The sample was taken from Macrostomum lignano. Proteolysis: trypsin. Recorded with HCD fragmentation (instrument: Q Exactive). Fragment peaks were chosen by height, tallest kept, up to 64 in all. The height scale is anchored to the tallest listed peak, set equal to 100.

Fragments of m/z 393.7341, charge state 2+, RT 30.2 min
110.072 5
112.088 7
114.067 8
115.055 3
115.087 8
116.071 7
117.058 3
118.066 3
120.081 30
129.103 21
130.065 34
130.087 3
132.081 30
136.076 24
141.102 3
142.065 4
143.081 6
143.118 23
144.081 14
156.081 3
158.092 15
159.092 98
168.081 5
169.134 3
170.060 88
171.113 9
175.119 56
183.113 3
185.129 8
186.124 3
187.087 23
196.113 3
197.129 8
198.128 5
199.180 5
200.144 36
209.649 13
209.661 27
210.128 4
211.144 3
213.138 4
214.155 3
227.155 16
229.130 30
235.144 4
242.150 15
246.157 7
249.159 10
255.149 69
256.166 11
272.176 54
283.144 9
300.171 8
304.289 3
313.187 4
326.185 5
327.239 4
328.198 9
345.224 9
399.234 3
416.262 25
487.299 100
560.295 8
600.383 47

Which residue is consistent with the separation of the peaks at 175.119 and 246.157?
The gap equals 71.038 and corresponds to alanine (A), which has a residue mass of 71.037.

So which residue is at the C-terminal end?
Arginine (R)

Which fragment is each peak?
[(175.119, "y1 +R"), (246.157, "y2 +A"), (345.224, "y3 +V"), (416.262, "y4 +A"), (487.299, "y5 +A"), (600.383, "y6 +L"), (300.171, "b2 +WL"), (158.092, "y1-17"), (229.130, "y2-17"), (328.198, "y3-17"), (399.234, "y4-17"), (272.176, "a2"), (115.087, "int(AA-28)"), (143.081, "int(AA)"), (143.118, "int(AV-28)"), (171.113, "int(AV)"), (185.129, "int(LA)"), (242.150, "int(AAV)"), (256.166, "int(LAA)"), (313.187, "int(AAVA)"), (112.088, "Imm-R-17"), (159.092, "Imm-W")]

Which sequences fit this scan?
WLAAVAR (confidence 0.99)

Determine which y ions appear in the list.
y1, y2, y3, y4, y5 and y6.

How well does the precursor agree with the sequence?
Computed m/z 393.7347, giving -1.5 ppm error.

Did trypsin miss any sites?
None present.